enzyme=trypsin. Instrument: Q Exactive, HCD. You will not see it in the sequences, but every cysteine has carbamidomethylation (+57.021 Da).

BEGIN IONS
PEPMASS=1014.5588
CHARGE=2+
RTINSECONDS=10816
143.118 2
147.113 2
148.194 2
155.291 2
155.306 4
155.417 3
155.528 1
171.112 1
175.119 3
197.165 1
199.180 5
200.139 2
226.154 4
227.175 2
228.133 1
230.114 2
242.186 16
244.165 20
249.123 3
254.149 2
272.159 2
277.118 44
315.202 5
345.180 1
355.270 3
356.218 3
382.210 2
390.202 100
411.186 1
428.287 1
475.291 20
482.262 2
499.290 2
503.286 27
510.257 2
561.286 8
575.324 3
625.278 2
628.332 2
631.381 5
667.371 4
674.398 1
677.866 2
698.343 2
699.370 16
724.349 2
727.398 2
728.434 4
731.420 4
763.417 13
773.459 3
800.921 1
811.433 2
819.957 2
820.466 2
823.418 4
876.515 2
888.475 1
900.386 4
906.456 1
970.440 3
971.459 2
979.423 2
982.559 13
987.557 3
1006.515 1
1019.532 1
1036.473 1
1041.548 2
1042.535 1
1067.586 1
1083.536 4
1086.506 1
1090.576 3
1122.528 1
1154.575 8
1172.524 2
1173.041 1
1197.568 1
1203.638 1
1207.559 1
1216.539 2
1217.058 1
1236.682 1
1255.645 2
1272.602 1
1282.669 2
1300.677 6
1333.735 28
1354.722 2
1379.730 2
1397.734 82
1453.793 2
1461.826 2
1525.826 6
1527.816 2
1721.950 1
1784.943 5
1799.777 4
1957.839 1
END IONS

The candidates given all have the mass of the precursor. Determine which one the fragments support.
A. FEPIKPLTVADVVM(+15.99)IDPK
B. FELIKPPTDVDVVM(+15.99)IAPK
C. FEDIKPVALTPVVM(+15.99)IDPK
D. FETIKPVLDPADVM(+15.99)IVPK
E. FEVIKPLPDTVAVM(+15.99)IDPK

B, FELIKPPTDVDVVM(+15.99)IAPK. Tally of matched b and y ions: 6 for A, 27 for B, 5 for C, 6 for D and 6 for E.

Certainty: almost certain, 99%
Peaks accounted for: y(1) 147.113, internal LI-CO 199.180, y(2)-H2O 226.154, internal LI 227.175, internal IK 242.186, y(2) 244.165, a(2) 249.123, b(2) 277.118, y(3) 315.202, internal LIK 355.270, internal ELI 356.218, b(3) 390.202, internal PPTD 411.186, y(4) 428.287, a(4) 475.291, b(4) 503.286, internal PPTDV 510.257, y(5) 575.324, internal PPTDVD 625.278, b(11)^2+ 628.332, b(5) 631.381, y(13)-CH4SO^2+ 667.371, b(12)^2+ 677.866, y(13)^2+ 699.370, b(13)^2+ 727.398, b(6) 728.434, y(14)-CH4SO^2+ 731.420, y(14)^2+ 763.417, y(7) 773.459, b(14)^2+ 800.921, y(15)^2+ 819.957, y(15)^2+ isotope 820.466, precursor-CH4SO^2+ 982.559, y(9) 987.557, y(11) 1203.638, y(12)-CH4SO 1236.682, b(11) 1255.645, y(12)-H2O 1282.669, y(12) 1300.677, y(13)-CH4SO 1333.735, b(12) 1354.722, y(13)-H2O 1379.730, y(13) 1397.734, b(13) 1453.793, y(14)-CH4SO 1461.826, y(14) 1525.826, b(16) 1784.943